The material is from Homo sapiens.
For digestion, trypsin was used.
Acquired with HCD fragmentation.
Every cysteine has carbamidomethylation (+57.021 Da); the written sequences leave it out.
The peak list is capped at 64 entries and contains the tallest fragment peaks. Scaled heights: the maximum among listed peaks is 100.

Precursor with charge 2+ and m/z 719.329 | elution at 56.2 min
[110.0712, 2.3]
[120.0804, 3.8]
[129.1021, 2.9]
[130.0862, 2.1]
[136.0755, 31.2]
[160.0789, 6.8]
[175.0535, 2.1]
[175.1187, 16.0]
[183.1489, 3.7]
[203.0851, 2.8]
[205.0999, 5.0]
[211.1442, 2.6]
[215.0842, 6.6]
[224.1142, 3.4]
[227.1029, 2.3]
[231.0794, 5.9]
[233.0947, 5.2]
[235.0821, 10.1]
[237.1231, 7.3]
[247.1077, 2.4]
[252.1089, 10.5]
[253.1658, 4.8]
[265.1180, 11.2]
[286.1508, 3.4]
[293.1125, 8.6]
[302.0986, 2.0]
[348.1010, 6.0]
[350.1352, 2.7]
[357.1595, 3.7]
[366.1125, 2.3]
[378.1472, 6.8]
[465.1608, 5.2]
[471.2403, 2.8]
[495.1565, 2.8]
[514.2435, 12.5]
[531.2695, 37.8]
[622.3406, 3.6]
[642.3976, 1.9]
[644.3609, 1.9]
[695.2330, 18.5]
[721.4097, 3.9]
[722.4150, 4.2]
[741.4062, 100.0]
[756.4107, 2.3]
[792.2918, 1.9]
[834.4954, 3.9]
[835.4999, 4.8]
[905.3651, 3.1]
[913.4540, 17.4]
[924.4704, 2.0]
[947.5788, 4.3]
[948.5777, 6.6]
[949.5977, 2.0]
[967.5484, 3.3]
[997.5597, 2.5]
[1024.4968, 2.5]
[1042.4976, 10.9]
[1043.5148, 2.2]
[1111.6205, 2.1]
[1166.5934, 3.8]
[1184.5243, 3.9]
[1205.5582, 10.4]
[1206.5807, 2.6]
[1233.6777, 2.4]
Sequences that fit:
#1 MTYEGDPIPMQR	99%
PTMs: none
Calculated monoisotopic mass: 1436.6428 Da
Matched intensity: 66%
Bond coverage: 6 of 11
Source protein: Signal transducer and activator of transcription 4 (STAT4, Q14765)
Protein positions: 286-297
Order not shown by the fragments: M1-T2, G5-D6, P7-I8, P9-Q11
Annotated peaks: 136.0755 is Imm-Y | 175.1187 is y1 | 183.1489 is internal-PI-28 | 205.0999 is a2 | 211.1442 is internal-PI | 215.0842 is b2-18 | 233.0947 is b2 | 237.1231 is internal-TY-28 | 247.1077 is internal-TY-18 | 265.1180 is internal-TY | 286.1508 is y2-17 | 293.1125 is internal-YE | 302.0986 is internal-EGD | 350.1352 is internal-YEG | 357.1595 is internal-PMQ | 378.1472 is b3-18 | 465.1608 is internal-YEGD | 514.2435 is y4-17 | 531.2695 is y4 | 741.4062 is y6 | 913.4540 is y8 | 1042.4976 is y9 | 1205.5582 is y10